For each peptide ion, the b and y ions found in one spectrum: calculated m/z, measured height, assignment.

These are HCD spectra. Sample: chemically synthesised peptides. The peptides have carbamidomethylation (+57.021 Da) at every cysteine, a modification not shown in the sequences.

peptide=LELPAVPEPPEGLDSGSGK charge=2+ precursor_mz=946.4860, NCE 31
```text
147.113 ... 1.4% [y1]
204.134 ... 1.6% [y2]
243.134 ... 35.5% [b2]
291.166 ... 0.8% [y3]
348.188 ... 1.8% [y4]
356.218 ... 14.2% [b3]
435.220 ... 6.6% [y5]
453.271 ... 2.6% [b4]
473.727 ... 0.6% [y10^2]
522.254 ... 30.8% [y11^2]
524.308 ... 15.4% [b5]
550.247 ... 6.0% [y6]
623.376 ... 28.5% [b6]
635.302 ... 9.5% [y13^2]
663.331 ... 1.8% [y7]
684.836 ... 4.3% [y14^2]
720.352 ... 11.8% [y8]
720.354 ... 11.8% [y15^2]
768.881 ... 3.9% [y16^2]
825.423 ... 1.2% [y17^2]
1043.500 ... 93.8% [y11]
1172.543 ... 2.7% [y12]
1269.596 ... 100.0% [y13]
1368.664 ... 5.0% [y14]
1439.701 ... 1.9% [y15]
1536.754 ... 5.2% [y16]
```

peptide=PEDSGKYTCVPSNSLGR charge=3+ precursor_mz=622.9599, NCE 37
```text
175.119 ... 4.4% [y1]
227.103 ... 9.8% [b2]
232.140 ... 1.9% [y2]
342.130 ... 7.2% [b3]
345.224 ... 2.1% [y3]
365.696 ... 8.9% [y7^2]
415.230 ... 0.5% [y8^2]
429.162 ... 2.8% [b4]
432.257 ... 3.8% [y4]
439.698 ... 1.2% [b8^2]
486.183 ... 2.3% [b5]
519.714 ... 1.3% [b9^2]
546.299 ... 8.2% [y5]
614.278 ... 6.4% [b6]
633.331 ... 20.4% [y6]
730.384 ... 100.0% [y7]
777.341 ... 2.7% [b7]
829.453 ... 8.5% [y8]
878.389 ... 1.6% [b8]
885.410 ... 1.3% [y16^2]
989.483 ... 8.8% [y9]
1038.420 ... 3.5% [b9]
1090.531 ... 10.3% [y10]
1137.488 ... 1.4% [b10]
1253.594 ... 9.1% [y11]
```

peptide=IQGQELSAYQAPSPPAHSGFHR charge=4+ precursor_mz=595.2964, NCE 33
```text
175.119 ... 7.7% [y1]
242.150 ... 5.9% [b2]
299.171 ... 1.3% [b3]
335.839 ... 0.9% [y9^3]
370.683 ... 2.2% [y6^2]
397.200 ... 7.6% [y11^3]
427.230 ... 1.5% [b4]
454.728 ... 9.4% [y8^2]
459.246 ... 1.6% [y3]
503.254 ... 89.4% [y9^2]
516.268 ... 2.5% [y4]
546.770 ... 11.4% [y10^2]
556.273 ... 5.8% [b5]
595.297 ... 100.0% [y11^2]
603.300 ... 5.5% [y5]
630.815 ... 12.6% [y12^2]
669.357 ... 2.7% [b6]
740.359 ... 3.7% [y6]
756.389 ... 1.7% [b7]
776.376 ... 1.4% [y14^2]
811.396 ... 3.1% [y7]
827.426 ... 9.4% [b8]
908.449 ... 8.6% [y8]
990.489 ... 2.0% [b9]
1005.501 ... 5.5% [y9]
1092.533 ... 2.2% [y10]
1189.585 ... 2.4% [b11]
1189.586 ... 2.4% [y11]
```

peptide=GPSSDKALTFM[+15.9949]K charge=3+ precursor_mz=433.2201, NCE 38
```text
147.113 ... 61.7% [y1]
155.081 ... 90.2% [b2]
242.114 ... 12.5% [b3]
271.636 ... 2.1% [y4^2]
294.148 ... 100.0% [y2]
328.178 ... 1.3% [y5^2]
329.146 ... 1.7% [b4]
427.744 ... 7.2% [y7^2]
441.217 ... 46.0% [y3]
444.173 ... 5.9% [b5]
485.257 ... 3.5% [y8^2]
528.773 ... 3.7% [y9^2]
542.264 ... 49.7% [y4]
572.267 ... 13.2% [b6]
572.289 ... 13.2% [y10^2]
643.305 ... 10.1% [b7]
655.348 ... 19.7% [y5]
726.385 ... 21.9% [y6]
756.389 ... 1.1% [b8]
854.480 ... 3.6% [y7]
969.507 ... 2.9% [y8]
```

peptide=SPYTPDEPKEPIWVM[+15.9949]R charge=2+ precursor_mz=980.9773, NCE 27
```text
175.119 ... 9.9% [y1]
185.092 ... 12.9% [b2]
322.154 ... 6.1% [y2]
348.155 ... 28.5% [b3]
449.203 ... 77.8% [b4]
586.318 ... 4.3% [y9^2]
607.302 ... 11.0% [y4]
650.840 ... 3.8% [y10^2]
661.283 ... 16.7% [b6]
756.879 ... 100.0% [y12^2]
790.325 ... 34.9% [b7]
807.403 ... 53.2% [y13^2]
817.439 ... 41.4% [y6]
888.935 ... 23.6% [y14^2]
937.461 ... 10.1% [y15^2]
946.482 ... 10.7% [y7]
1015.473 ... 5.9% [b9]
1144.516 ... 24.2% [b10]
1171.629 ... 51.4% [y9]
1300.672 ... 18.2% [y10]
1354.652 ... 5.4% [b12]
1415.699 ... 5.7% [y11]
1512.752 ... 69.6% [y12]
1613.799 ... 7.3% [y13]
```

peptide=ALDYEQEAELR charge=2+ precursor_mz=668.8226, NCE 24
```text
175.119 ... 13.5% [y1]
185.128 ... 55.9% [b2]
288.203 ... 17.3% [y2]
300.155 ... 57.6% [b3]
373.196 ... 1.3% [y6^2]
417.246 ... 16.0% [y3]
437.717 ... 3.9% [y7^2]
463.219 ... 10.5% [b4]
488.283 ... 27.3% [y4]
519.249 ... 9.6% [y8^2]
576.762 ... 19.6% [y9^2]
592.261 ... 16.5% [b5]
617.325 ... 34.4% [y5]
633.304 ... 12.8% [y10^2]
720.320 ... 6.7% [b6]
745.384 ... 62.1% [y6]
849.362 ... 6.1% [b7]
874.427 ... 63.7% [y7]
920.400 ... 4.7% [b8]
1037.490 ... 45.1% [y8]
1049.442 ... 5.2% [b9]
1152.517 ... 100.0% [y9]
1162.526 ... 4.2% [b10]
```

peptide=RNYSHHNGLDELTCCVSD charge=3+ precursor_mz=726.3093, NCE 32
```text
134.045 ... 16.5% [y1]
221.077 ... 72.8% [y2]
455.207 ... 5.4% [b7^2]
480.176 ... 4.5% [y4]
483.718 ... 5.5% [b8^2]
540.260 ... 4.3% [b9^2]
597.774 ... 33.9% [b10^2]
658.306 ... 22.6% [b5]
662.295 ... 100.0% [b11^2]
718.837 ... 91.7% [b12^2]
769.361 ... 37.6% [b13^2]
795.365 ... 23.4% [b6]
849.376 ... 23.0% [b14^2]
929.391 ... 24.2% [b15^2]
```

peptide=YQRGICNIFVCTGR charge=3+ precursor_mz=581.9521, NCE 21
```text
232.140 ... 1.1% [y2]
247.113 ... 1.6% [y4^2]
296.647 ... 8.6% [y5^2]
333.188 ... 4.8% [y3]
370.181 ... 16.0% [y6^2]
389.687 ... 1.5% [b6^2]
446.708 ... 17.9% [b7^2]
493.219 ... 37.0% [y4]
503.250 ... 46.3% [b8^2]
563.760 ... 4.5% [y9^2]
576.785 ... 19.2% [b9^2]
592.287 ... 58.7% [y5]
618.336 ... 5.8% [b5]
626.319 ... 5.7% [b10^2]
726.864 ... 1.9% [y12^2]
739.356 ... 100.0% [y6]
778.366 ... 1.8% [b6]
790.893 ... 1.9% [y13^2]
852.440 ... 5.9% [y7]
892.409 ... 20.2% [b7]
966.483 ... 2.0% [y8]
1005.493 ... 16.7% [b8]
1152.562 ... 1.9% [b9]
```

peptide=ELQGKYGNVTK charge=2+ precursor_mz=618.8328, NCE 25
```text
147.113 ... 28.6% [y1]
243.134 ... 20.7% [b2]
248.160 ... 49.7% [y2]
347.229 ... 7.3% [y3]
371.193 ... 22.0% [b3]
405.229 ... 1.2% [y7^2]
428.214 ... 4.1% [b4]
433.740 ... 3.8% [y8^2]
445.722 ... 1.6% [b8^2]
461.272 ... 3.9% [y4]
495.256 ... 3.2% [b9^2]
497.769 ... 100.0% [y9^2]
518.293 ... 24.5% [y5]
545.780 ... 4.4% [b10^2]
554.311 ... 46.7% [y10^2]
556.309 ... 6.4% [b5]
681.357 ... 55.3% [y6]
719.372 ... 7.3% [b6]
776.394 ... 1.5% [b7]
809.452 ... 10.7% [y7]
866.473 ... 68.3% [y8]
890.437 ... 4.0% [b8]
989.505 ... 12.5% [b9]
994.532 ... 24.9% [y9]
1090.553 ... 9.6% [b10]
1107.616 ... 0.5% [y10]
```

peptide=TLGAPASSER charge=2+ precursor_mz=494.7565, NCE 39
```text
175.119 ... 26.9% [y1]
215.139 ... 43.2% [b2]
272.160 ... 50.6% [b3]
304.162 ... 2.7% [y2]
323.661 ... 13.6% [y6^2]
391.194 ... 4.0% [y3]
478.226 ... 11.9% [y4]
549.263 ... 15.2% [y5]
646.315 ... 92.5% [y6]
717.353 ... 8.0% [y7]
774.374 ... 100.0% [y8]
887.458 ... 0.9% [y9]
```

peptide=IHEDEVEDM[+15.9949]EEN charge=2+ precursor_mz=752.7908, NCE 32
```text
133.061 ... 73.7% [y1]
251.150 ... 74.7% [b2]
262.103 ... 12.3% [y2]
362.169 ... 3.1% [b6^2]
380.193 ... 38.0% [b3]
391.146 ... 5.5% [y3]
426.690 ... 4.8% [b7^2]
484.204 ... 18.1% [b8^2]
495.220 ... 28.6% [b4]
538.181 ... 4.1% [y4]
557.721 ... 11.0% [b9^2]
622.243 ... 2.8% [b10^2]
624.262 ... 74.5% [b5]
653.208 ... 2.3% [y5]
723.331 ... 100.0% [b6]
852.373 ... 59.0% [b7]
967.400 ... 83.7% [b8]
1114.436 ... 36.1% [b9]
1243.478 ... 28.4% [b10]
1372.521 ... 9.3% [b11]
```

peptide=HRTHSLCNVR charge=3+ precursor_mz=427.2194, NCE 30
```text
175.119 ... 24.1% [y1]
266.641 ... 12.5% [b4^2]
310.157 ... 54.3% [b5^2]
388.230 ... 23.4% [y3]
503.735 ... 12.3% [b8^2]
532.274 ... 23.8% [b4]
548.261 ... 100.0% [y4]
571.796 ... 9.3% [y9^2]
661.345 ... 41.4% [y5]
748.377 ... 41.3% [y6]
```

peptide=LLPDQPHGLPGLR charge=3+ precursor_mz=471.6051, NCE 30
```text
175.119 ... 9.4% [y1]
221.642 ... 3.3% [y4^2]
227.175 ... 20.7% [b2]
345.224 ... 3.0% [y3]
375.224 ... 13.2% [y7^2]
423.751 ... 17.7% [y8^2]
442.277 ... 29.4% [y4]
487.780 ... 7.0% [y9^2]
545.294 ... 18.4% [y10^2]
555.361 ... 2.9% [y5]
593.820 ... 100.0% [y11^2]
612.383 ... 17.6% [y6]
650.362 ... 5.3% [y12^2]
749.442 ... 8.6% [y7]
846.494 ... 37.3% [y8]
974.553 ... 2.2% [y9]
```

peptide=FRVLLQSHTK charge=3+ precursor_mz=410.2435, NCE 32
```text
147.113 ... 18.9% [y1]
193.113 ... 2.3% [y3^2]
202.126 ... 2.6% [b3^2]
236.629 ... 3.9% [y4^2]
248.160 ... 18.8% [y2]
258.668 ... 3.5% [b4^2]
300.659 ... 3.0% [y5^2]
304.177 ... 19.6% [b2]
315.210 ... 1.6% [b5^2]
385.219 ... 10.9% [y3]
403.245 ... 39.5% [b3]
472.251 ... 39.9% [y4]
516.329 ... 100.0% [b4]
541.327 ... 2.2% [y9^2]
600.310 ... 23.0% [y5]
629.413 ... 37.7% [b5]
713.394 ... 8.8% [y6]
757.472 ... 3.4% [b6]
844.504 ... 3.1% [b7]
```